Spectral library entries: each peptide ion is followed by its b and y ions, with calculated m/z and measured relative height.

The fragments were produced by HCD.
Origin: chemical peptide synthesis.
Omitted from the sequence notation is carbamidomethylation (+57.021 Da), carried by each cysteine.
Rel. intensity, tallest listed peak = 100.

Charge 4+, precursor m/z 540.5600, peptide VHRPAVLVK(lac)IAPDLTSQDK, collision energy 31
147.113,32% y1;
237.135,11% b2;
330.701,15% b6(2+);
358.226,33% b9(3+);
387.243,20% b7(2+);
390.198,5% y3;
393.236,15% b3;
419.599,3% b11(3+);
436.777,44% b8(2+);
452.225,73% y8(2+);
477.230,16% y4;
536.835,100% b9(2+);
544.285,1% y10(2+);
561.326,12% b5;
578.278,16% y5;
593.377,5% b10(2+);
628.896,4% b11(2+);
660.394,12% b6;
691.362,58% y6;
773.478,17% b7;
791.477,2% b14(2+);
806.389,15% y7;
835.472,6% y15(2+);
872.547,33% b8;
903.442,94% y8;
949.547,1% b17(2+);
974.479,5% y9;
1072.663,15% b9;
1087.563,3% y10;
1185.747,1% b10

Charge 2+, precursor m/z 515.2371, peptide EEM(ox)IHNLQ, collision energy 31
147.076,100% y1;
259.092,7% b2;
260.160,10% y2;
374.203,6% y3;
385.661,2% b6(2+);
406.128,2% b3;
442.203,3% b7(2+);
450.716,1% y7(2+);
511.262,15% y4;
519.212,1% b4;
624.346,8% y5;
656.271,4% b5;
770.314,6% b6;
771.382,10% y6;
883.398,6% b7;
900.424,2% y7

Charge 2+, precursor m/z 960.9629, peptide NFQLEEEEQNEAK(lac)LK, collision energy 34
147.113,66% y1;
260.197,19% y2;
262.119,30% b2;
390.177,100% b3;
460.313,32% y3;
503.261,11% b4;
531.350,36% y4;
660.393,16% y5;
774.436,26% y6;
902.494,12% y7;
1031.537,22% y8;
1160.579,30% y9;
1289.622,33% y10;
1418.665,57% y11;
1531.749,43% y12

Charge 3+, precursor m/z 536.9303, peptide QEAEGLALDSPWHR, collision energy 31
156.593,3% y2(2+);
175.119,100% y1;
258.108,10% b2;
298.159,10% y4(2+);
329.146,8% b3;
341.675,19% y5(2+);
399.188,10% y6(2+);
455.730,5% y7(2+);
458.188,5% b4;
491.249,8% y8(2+);
498.257,6% y3;
515.210,8% b5;
547.791,4% y9(2+);
576.301,6% y10(2+);
595.310,31% y4;
628.294,2% b6;
676.341,10% y12(2+);
682.342,23% y5;
699.331,3% b7;
797.369,29% y6;
910.453,12% y7;
981.490,12% y8;
1151.596,2% y10;
1280.638,1% y11

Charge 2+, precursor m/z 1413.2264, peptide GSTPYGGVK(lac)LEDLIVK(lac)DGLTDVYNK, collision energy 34
147.113,16% y1;
261.156,62% y2;
424.219,93% y3;
523.287,61% y4;
638.314,32% y5;
739.362,46% y6;
852.446,19% y7;
909.468,100% y8;
919.452,19% b9;
1024.495,63% y9;
1032.536,26% b10;
1224.611,90% y10;
1323.679,82% y11;
1436.763,33% y12;
1549.847,19% y13;
1664.874,21% y14;
1793.917,16% y15;
1907.001,15% y16

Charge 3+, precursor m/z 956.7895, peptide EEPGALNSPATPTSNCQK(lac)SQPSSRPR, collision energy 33
175.119,60% y1;
259.092,100% b2;
272.172,76% y2;
350.198,43% y6(2+);
1257.112,82% y23(2+)

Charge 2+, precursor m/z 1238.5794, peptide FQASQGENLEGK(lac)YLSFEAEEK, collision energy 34
147.113,55% y1;
276.134,100% b2;
347.171,32% b3;
476.235,60% y4;
839.378,54% y7;
952.462,56% y8;
1115.526,54% y9

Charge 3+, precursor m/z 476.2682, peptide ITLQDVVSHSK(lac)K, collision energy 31
147.113,100% y1;
215.139,43% b2;
286.164,5% y4(2+);
328.223,2% b3;
329.680,4% y5(2+);
347.229,8% y2;
428.748,8% y7(2+);
434.261,24% y3;
456.282,3% b4;
486.261,9% y8(2+);
550.291,19% y9(2+);
571.320,12% y4;
606.833,43% y10(2+);
657.357,34% y11(2+);
658.352,32% y5;
757.420,29% y6;
856.477,6% b8;
856.489,6% y7;
971.516,27% y8;
1099.574,18% y9;
1212.658,1% y10

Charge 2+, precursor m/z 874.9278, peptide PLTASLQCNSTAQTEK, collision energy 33
147.113,26% y1;
211.144,100% b2;
276.155,17% y2;
312.192,91% b3;
377.203,48% y3;
383.229,38% b4;
470.261,32% b5;
505.262,38% y4;
576.299,87% y5;
583.345,17% b6;
677.346,23% y6;
711.404,13% b7;
764.378,32% y7;
878.421,37% y8;
1038.452,81% y9;
1166.511,79% y10;
1279.595,28% y11;
1366.627,65% y12;
1437.664,44% y13;
1538.712,41% y14